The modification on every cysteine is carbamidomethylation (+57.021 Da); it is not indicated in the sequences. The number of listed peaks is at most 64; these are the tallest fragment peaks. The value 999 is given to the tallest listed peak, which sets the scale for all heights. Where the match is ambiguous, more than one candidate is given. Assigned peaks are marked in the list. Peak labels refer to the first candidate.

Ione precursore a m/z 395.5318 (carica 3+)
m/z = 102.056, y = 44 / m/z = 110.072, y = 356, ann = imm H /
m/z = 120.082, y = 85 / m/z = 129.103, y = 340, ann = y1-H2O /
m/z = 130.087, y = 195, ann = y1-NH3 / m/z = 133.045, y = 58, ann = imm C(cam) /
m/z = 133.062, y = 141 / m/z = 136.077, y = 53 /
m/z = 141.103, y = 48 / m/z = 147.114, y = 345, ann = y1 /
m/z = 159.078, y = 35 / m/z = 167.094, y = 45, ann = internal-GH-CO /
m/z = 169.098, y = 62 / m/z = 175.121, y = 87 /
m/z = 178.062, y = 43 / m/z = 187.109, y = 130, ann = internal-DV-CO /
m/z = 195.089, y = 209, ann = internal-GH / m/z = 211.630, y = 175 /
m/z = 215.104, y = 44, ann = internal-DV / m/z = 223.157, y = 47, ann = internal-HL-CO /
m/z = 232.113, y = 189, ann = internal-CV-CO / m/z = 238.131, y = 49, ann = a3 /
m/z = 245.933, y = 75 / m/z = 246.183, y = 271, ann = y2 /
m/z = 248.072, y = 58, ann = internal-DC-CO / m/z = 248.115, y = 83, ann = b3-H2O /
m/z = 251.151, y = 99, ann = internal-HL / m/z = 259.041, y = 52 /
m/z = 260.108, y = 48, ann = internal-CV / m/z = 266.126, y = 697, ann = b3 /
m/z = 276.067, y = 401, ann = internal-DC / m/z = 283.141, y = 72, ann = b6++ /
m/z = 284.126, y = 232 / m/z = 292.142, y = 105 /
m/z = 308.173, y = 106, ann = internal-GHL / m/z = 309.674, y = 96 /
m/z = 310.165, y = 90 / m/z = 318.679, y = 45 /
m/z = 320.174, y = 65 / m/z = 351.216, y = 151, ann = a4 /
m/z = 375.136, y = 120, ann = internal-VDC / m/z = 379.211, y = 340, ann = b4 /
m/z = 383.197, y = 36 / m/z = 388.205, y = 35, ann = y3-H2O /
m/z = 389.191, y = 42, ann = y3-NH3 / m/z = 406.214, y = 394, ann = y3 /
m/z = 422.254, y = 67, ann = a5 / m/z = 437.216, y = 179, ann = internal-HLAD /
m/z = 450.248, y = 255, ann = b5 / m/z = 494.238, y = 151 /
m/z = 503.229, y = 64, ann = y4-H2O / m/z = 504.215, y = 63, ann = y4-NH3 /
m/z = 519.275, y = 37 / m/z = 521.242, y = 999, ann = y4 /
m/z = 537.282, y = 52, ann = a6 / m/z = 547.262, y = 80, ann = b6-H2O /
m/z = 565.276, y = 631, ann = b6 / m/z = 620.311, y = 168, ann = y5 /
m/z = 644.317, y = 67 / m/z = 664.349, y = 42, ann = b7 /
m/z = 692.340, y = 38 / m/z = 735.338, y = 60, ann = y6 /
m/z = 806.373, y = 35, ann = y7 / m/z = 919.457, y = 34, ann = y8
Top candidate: AGHLADVDCVK
Est. probability: 99%
Molecular formula: C49H81N15O17S; Calculated mass: 1183.5656 Da; Backbone bonds with an ion: 8 of 10; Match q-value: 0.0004

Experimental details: Sample details: run type: standard; material: synthetic tryptic peptide pool. MS2 spectra: HCD, acquired on Orbitrap Fusion ETD. Material: synthetic peptides.